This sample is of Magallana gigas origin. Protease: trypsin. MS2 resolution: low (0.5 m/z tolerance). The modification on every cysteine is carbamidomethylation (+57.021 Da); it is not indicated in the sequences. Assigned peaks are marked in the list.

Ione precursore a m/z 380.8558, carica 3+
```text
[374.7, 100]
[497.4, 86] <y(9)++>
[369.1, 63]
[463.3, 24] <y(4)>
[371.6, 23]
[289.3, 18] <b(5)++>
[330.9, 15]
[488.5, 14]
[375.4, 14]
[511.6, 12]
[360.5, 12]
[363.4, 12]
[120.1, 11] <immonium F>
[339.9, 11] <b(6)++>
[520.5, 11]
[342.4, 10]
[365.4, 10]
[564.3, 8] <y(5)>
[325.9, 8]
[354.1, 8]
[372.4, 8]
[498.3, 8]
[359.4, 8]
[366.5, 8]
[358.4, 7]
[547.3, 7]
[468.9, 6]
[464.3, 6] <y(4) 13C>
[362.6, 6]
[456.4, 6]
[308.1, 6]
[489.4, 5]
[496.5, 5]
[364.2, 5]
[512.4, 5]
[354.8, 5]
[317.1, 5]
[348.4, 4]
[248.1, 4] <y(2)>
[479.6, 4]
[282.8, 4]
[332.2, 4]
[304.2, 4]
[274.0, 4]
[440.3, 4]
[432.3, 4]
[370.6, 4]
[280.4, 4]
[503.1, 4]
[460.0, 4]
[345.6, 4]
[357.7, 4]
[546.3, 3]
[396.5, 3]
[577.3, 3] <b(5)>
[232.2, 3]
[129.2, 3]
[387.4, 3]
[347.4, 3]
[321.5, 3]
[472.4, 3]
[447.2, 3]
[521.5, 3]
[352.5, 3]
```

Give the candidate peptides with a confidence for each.
FGKEDTSQTK
Posterior probability: 99%

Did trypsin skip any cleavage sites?
The sequence shows 1: after K3.

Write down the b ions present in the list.
b5 and b6.